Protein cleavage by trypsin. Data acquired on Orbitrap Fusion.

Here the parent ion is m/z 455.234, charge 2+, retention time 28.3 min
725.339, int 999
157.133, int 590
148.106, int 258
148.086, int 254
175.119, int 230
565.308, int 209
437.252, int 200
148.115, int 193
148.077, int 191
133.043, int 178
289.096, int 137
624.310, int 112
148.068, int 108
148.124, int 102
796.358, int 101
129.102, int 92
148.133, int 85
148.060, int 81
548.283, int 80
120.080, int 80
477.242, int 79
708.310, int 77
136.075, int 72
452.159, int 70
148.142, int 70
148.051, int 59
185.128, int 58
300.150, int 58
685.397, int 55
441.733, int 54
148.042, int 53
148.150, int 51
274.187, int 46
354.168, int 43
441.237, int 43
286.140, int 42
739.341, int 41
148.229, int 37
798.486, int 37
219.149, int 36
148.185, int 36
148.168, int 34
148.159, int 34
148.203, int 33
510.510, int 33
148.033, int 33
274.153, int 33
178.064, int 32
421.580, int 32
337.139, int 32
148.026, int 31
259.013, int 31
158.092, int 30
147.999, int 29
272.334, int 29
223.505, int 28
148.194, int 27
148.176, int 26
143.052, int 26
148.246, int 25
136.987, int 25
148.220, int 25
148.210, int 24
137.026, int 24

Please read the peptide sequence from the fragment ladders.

The precursor ion (m/z 455.234, charge 2+) has a neutral mass of 908.453 Da.

Start at 19.018 (water plus a proton) and follow the y series from the C-terminus:
y1 175.119: +156.101 = R
y2 274.187: +99.068 = V
y3 437.252: +163.065 = Y
y4 565.308: +128.056 = Q
y5 725.339: +160.031 = C(+57.02)
Remaining mass between the last y ion and MH+: 184.12 = a gap consistent with A + L/I

Result: [gap 184.12]C(cam)QYVR, incomplete where a mass is shown.

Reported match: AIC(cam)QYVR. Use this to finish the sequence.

The gap of 184.12 is AI, calculated 184.121.
Peptide mass: 908.454 Da (calculated).

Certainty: confident, 99%
What each peak is: 175.119: y_1 | 274.187: y_2 | 437.252: y_3 | 565.308: y_4 | 725.339: y_5 | 185.128: b_2 | 158.092: y_1-NH3 | 548.283: y_4-NH3 | 708.310: y_5-NH3 | 157.133: a_2 | 289.096: int C(cam)Q | 452.159: int C(cam)QY | 133.043: C(cam) immonium | 136.075: Y immonium